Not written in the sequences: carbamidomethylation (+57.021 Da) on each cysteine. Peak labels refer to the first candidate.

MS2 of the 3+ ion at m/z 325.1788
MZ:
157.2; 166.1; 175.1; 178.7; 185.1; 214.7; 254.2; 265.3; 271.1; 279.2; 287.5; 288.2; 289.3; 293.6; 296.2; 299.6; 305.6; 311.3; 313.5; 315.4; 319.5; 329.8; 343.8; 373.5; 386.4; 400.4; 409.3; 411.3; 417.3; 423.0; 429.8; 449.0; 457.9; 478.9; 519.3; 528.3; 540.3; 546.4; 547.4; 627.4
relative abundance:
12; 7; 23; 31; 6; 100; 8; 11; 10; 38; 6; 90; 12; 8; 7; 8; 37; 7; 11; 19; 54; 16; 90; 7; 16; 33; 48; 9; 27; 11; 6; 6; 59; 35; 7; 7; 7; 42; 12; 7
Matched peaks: 175.1 y1, 288.2 y2, 417.3 y3, 546.4 y4, 409.3 y6^2, 214.7 b3^2, 279.2 b4^2, 343.8 b5^2, 400.4 b6^2, 528.3 y4-18, 296.2 b2-17, 411.3 b3-17, 540.3 b4-17, 157.2 y1-18 or b2^2, 319.5 precursor-18^3, 547.4 y4 M+1
Interpretation: RRDEELR
Probability correct: 99%
PTMs: none; Chemical formula: C38H68N16O14; Explained intensity: 63%; Protein match: ESX-3 secretion system protein EccC3 (eccC3, P9WNA9); Location: 441-447; Species: Mycobacterium tuberculosis; Measured neutral mass: 972.515 Da

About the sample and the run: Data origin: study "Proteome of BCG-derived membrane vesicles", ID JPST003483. The sample is from Mycobacterium tuberculosis variant bovis BCG. Sample details: strain: BCG; material: membrane vesicles; extract: SDS-PAGE in-gel tryptic digest. For digestion, trypsin was used. Recorded on LTQ Orbitrap Velos Pro. Fragment tolerance: 0.5 m/z.